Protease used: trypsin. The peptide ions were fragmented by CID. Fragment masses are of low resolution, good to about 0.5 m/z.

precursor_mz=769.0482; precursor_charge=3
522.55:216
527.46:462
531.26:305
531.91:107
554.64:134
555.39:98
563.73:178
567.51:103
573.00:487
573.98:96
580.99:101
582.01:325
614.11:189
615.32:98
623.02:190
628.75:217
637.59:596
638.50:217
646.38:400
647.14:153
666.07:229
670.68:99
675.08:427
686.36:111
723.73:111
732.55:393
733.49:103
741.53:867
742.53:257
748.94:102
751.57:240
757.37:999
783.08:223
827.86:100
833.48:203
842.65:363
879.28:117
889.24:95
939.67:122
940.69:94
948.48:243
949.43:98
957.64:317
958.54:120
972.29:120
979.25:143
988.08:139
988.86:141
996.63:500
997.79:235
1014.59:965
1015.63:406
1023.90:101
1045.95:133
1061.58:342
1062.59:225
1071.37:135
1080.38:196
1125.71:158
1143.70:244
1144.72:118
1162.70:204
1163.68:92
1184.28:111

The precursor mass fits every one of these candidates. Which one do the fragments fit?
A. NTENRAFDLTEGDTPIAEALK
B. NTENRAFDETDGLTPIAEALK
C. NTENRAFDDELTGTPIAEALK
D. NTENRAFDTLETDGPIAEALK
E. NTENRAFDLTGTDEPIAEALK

A: NTENRAFDLTEGDTPIAEALK. Matched b and y ions per candidate: 22 for A, 14 for B, 14 for C, 17 for D and 16 for E.

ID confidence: 99%
What each peak is: 741.53 y7, 842.65 y8, 957.64 y9, 1014.59 y10, 1143.70 y11, 623.02 y12 2+, 686.36 b6, 833.48 b7, 948.48 b8, 1061.58 b9, 1162.70 b10, 582.01 b10 2+, 646.38 b11 2+, 675.08 b12 2+, 732.55 b13 2+, 783.08 b14 2+, 988.08 b18 2+, 1080.38 b20 2+, 666.07 b12-H2O 2+, 531.26 y5 or b9 2+, 742.53 y7 13C, 949.43 b8 13C, 958.54 y9 13C, 1015.63 y10 13C, 1062.59 b9 13C, 1144.72 y11 13C, 1163.68 b10 13C